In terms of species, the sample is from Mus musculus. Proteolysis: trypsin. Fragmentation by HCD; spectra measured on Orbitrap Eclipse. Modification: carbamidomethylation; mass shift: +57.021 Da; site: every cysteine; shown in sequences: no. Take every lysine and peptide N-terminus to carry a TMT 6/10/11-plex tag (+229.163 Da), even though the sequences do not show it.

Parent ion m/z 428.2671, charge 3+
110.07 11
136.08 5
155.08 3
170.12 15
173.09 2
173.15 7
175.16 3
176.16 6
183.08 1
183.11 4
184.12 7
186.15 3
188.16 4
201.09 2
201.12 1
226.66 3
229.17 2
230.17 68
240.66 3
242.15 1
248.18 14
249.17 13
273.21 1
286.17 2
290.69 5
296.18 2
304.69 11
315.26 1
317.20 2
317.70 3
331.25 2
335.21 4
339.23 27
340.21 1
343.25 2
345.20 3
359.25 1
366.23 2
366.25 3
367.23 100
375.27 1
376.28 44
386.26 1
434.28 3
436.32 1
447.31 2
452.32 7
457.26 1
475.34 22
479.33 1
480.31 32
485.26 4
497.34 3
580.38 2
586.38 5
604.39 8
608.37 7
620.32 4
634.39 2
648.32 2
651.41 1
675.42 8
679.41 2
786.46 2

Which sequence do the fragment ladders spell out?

The precursor m/z of 428.2671 at charge 3+ translates to a neutral mass of 1281.779 Da.

We read the y series from the C-terminus, starting from water plus a proton (19.018):
y1 376.28: +357.26 = K(+229.16)
y2 475.34: +99.06 = V
y3 604.39: +129.05 = E
y4 675.42: +71.03 = A
Last y -> MH+ (whole peptide): 607.37 = a gap that this step does not resolve

The b ions, taken from the N-terminus, build up from a proton (1.007):
b1 367.23: +366.22 = H with the terminal +229.16
b2 480.31: +113.08 = L/I
b3 608.37: +128.06 = Q
b4 679.41: +71.04 = A
What is left from the last b ion to MH+ less water: 585.37 = a gap that this step does not resolve

Match: HLQAEVK, calculated mass 1281.781 Da. These steps cannot tell L from I.

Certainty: 0.99
Labelled peaks:
mz,ion
110.07,imm(H)
173.09,internal-AE-CO
183.08,internal-AE-H2O
184.12,b1++
201.09,internal-AE
230.17,whole tag
240.66,b2++
242.15,internal-LQ
296.18,b3-NH3++
304.69,b3++
339.23,a1+
340.21,b4++
359.25,y1-NH3+
367.23,b1+
376.28,y1+
452.32,a2+
475.34,y2+
480.31,b2+
580.38,a3+
586.38,y3-H2O+
604.39,y3+
608.37,b3+
651.41,a4+
675.42,y4+
679.41,b4+
786.46,y5-NH3+